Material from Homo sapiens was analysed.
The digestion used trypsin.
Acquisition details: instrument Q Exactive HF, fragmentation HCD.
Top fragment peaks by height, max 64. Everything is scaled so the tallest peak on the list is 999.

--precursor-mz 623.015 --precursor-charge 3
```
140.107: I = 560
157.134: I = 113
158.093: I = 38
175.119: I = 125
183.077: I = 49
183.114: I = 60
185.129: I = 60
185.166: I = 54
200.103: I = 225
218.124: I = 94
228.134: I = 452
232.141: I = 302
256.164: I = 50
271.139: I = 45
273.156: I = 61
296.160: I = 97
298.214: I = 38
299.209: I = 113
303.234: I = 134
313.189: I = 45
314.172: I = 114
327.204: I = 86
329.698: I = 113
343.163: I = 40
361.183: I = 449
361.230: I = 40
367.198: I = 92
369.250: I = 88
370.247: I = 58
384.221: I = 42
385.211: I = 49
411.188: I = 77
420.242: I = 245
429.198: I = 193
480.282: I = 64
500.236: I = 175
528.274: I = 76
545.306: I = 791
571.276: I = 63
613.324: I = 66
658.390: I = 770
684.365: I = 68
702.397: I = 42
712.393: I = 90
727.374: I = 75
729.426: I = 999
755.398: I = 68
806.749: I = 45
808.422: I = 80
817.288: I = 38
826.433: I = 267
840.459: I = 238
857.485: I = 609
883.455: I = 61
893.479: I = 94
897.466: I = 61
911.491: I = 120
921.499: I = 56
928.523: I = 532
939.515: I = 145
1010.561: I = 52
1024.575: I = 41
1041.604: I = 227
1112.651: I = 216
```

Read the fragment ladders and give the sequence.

Precursor neutral mass is 1866.023 Da (m/z 623.015, charge state 3+).

y fragments, read from the C-terminus, starting with one water and one proton (19.018):
y1 175.119: +156.101 = R
y2 232.141: +57.022 = G
y3 361.183: +129.042 = E
y(n) 545.306: +184.123 = a gap (could be A + L/I, in either order)
y(n) 658.390: +113.084 = L/I
y(n) 729.426: +71.036 = A
y(n) 857.485: +128.059 = Q
y(n) 928.523: +71.038 = A
y(n) 1041.604: +113.081 = L/I
y(n) 1112.651: +71.047 = A
MH+ - last y ion: 754.38 = unidentified residues

The b series is read from the N-terminus and starts from a proton (1.007):
b(n) 228.134: +227.127 = a gap (could be A + R, or L/I + N, or Q + V, in either order)
b(n) 327.204: +99.070 = V
b(n) 571.276: +244.072 = a gap (could be D + E, or M(+15.99) + P, in either order)
b(n) 755.398: +184.122 = a gap (could be A + L/I, in either order)
b(n) 826.433: +71.035 = A
b(n) 939.515: +113.082 = L/I
b(n) 1010.561: +71.046 = A

That gives <227.127>V<244.072><184.122>ALAQAL<184.123>EGR; these steps do not settle the rest. Each L may be isoleucine.

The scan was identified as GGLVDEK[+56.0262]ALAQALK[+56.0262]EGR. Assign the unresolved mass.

GGL accounts for the 227.127 gap (calc. 227.127).
DE accounts for the 244.072 gap (calc. 244.070).
K[+56.0262] accounts for the 184.122 gap (calc. 184.121).
K[+56.0262] accounts for the 184.123 gap (calc. 184.121).
Its calculated mass is 1866.021 Da, and the precursor gives 1866.023.

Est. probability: 90%
Peak assignments:
| m/z | ion |
|---|---|
| 157.134 | internal-AL-CO |
| 158.093 | y1-NH3 |
| 175.119 | y1 |
| 185.129 | internal-AL |
| 200.103 | internal-AQ |
| 228.134 | b3 |
| 232.141 | y2 |
| 256.164 | internal-K[+56.0262]A |
| 271.139 | internal-AQA |
| 273.156 | y4^2 |
| 296.160 | internal-EK[+56.0262]-H2O |
| 298.214 | internal-LK[+56.0262] |
| 299.209 | a4 |
| 313.189 | internal-LAQ |
| 314.172 | internal-EK[+56.0262] |
| 327.204 | b4 |
| 329.698 | y5^2 |
| 361.183 | y3 |
| 367.198 | internal-EK[+56.0262]A-H2O |
| 369.250 | internal-K[+56.0262]AL |
| 385.211 | internal-EK[+56.0262]A |
| 411.188 | internal-DEK[+56.0262]-H2O |
| 420.242 | y7-H2O^2 |
| 429.198 | internal-DEK[+56.0262] |
| 500.236 | internal-DEK[+56.0262]A |
| 528.274 | y4-NH3 |
| 545.306 | y4 |
| 571.276 | b6 |
| 658.390 | y5 |
| 712.393 | y6-NH3 |
| 729.426 | y6 |
| 755.398 | b7 |
| 808.422 | b8-H2O |
| 826.433 | b8 |
| 840.459 | y7-NH3 |
| 857.485 | y7 |
| 911.491 | y8-NH3 |
| 921.499 | b9-H2O |
| 928.523 | y8 |
| 939.515 | b9 |
| 1010.561 | b10 |
| 1024.575 | y9-NH3 |
| 1041.604 | y9 |
| 1112.651 | y10 |